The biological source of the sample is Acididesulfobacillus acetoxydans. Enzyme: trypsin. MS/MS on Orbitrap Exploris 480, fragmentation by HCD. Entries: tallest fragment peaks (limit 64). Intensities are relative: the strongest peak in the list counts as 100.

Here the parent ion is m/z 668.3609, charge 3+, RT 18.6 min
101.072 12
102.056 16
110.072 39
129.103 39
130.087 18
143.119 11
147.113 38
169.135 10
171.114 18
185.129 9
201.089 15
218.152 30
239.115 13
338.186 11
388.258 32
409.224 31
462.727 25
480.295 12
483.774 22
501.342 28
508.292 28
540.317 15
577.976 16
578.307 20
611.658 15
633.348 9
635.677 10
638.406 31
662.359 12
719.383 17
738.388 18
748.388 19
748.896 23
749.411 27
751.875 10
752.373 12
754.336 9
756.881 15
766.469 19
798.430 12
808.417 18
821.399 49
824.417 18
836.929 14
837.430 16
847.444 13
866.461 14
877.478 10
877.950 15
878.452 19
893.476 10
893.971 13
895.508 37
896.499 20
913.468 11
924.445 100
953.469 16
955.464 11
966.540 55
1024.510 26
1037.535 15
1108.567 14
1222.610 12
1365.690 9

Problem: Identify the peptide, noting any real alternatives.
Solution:
  VATHVTEADIAEQHIGIAK, 0.99

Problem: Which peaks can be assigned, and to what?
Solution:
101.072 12 imm(Q)
102.056 16 imm(E)
110.072 39 imm(H)
129.103 39 y1-H2O
130.087 18 y1-NH3
143.119 11 a2
147.113 38 y1
169.135 10 n/a
171.114 18 b2
185.129 9 int IA
201.089 15 int EA
218.152 30 y2
239.115 13 int TH
338.186 11 int THV
388.258 32 y4
409.224 31 b4
462.727 25 b9++
480.295 12 a5
483.774 22 y9++
501.342 28 y5
508.292 28 b5
540.317 15 y10++
577.976 16 y16+++
578.307 20 y16+++ 13C
611.658 15 y17+++
633.348 9 y12++
635.677 10 n/a
638.406 31 y6
662.359 12 p-H2O+++
719.383 17 n/a
738.388 18 b7
748.388 19 y14++
748.896 23 y14++ 13C
749.411 27 n/a
751.875 10 b14++
752.373 12 b14++ 13C
754.336 9 n/a
756.881 15 n/a
766.469 19 y7
798.430 12 n/a
808.417 18 b15++
821.399 49 n/a
824.417 18 n/a
836.929 14 b16++
837.430 16 b16++ 13C
847.444 13 n/a
866.461 14 y16++
877.478 10 y8-H2O
877.950 15 n/a
878.452 19 n/a
893.476 10 b17++
893.971 13 b17++ 13C
895.508 37 y8
896.499 20 n/a
913.468 11 n/a
924.445 100 b9
953.469 16 n/a
955.464 11 n/a
966.540 55 y9
1024.510 26 n/a
1037.535 15 b10
1108.567 14 b11
1222.610 12 n/a
1365.690 9 b13